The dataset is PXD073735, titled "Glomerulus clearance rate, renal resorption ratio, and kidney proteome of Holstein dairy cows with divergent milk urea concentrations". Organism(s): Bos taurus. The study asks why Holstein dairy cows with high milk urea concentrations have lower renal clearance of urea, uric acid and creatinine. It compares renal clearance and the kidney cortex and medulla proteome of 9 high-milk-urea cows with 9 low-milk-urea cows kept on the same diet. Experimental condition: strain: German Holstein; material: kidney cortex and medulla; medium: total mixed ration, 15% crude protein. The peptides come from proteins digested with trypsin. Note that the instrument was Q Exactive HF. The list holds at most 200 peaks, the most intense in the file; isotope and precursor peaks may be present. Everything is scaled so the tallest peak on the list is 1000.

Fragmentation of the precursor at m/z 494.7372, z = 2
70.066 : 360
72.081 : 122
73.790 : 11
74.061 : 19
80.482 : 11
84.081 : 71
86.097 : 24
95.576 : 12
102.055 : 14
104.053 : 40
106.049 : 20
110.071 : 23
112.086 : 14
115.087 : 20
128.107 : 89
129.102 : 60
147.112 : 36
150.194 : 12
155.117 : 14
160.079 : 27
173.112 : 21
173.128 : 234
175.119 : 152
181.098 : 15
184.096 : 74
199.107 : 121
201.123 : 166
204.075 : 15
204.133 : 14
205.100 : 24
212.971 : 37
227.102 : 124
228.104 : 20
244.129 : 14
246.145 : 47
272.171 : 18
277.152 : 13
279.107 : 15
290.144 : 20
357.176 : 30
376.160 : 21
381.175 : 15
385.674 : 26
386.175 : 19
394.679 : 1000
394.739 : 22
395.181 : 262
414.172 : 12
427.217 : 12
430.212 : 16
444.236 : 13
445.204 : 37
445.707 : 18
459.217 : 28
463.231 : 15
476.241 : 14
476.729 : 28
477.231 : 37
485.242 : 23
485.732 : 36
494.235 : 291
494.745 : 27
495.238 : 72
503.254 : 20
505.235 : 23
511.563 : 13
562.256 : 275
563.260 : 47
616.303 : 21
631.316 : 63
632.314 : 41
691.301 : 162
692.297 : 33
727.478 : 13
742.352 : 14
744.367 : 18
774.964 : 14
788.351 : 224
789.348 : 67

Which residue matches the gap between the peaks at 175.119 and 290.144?
The distance between the peaks is 115.025, which fits the residue mass of aspartate (D), 115.027.

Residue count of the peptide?
It contains 9 residues.

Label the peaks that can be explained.
175.119	y1
290.144	y2
505.235	y4
562.256	y5
691.301	y6
788.351	y7
394.679	y7^2
445.204	y8^2
201.123	b2
427.217	b4
385.674	y7-H2O^2
173.128	a2
485.732	prec-H2O^2
181.098	int(TP-H2O)
199.107	int(TP)
227.102	int(PE)
70.066	P immonium
72.081	V immonium
74.061	T immonium
102.055	E immonium
112.086	R-NH3 immonium
228.104	int(PE) M+1
386.175	y7-H2O^2 M+1
395.181	y7^2 M+1
445.707	y8^2 M+1
563.260	y5 M+1
789.348	y7 M+1

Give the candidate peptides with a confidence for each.
VTPEGSQDR
How sure: 99%
Next best: none close

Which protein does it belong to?
Sushi domain containing 2 (SUSD2, F1MSE7), residues 516 to 524.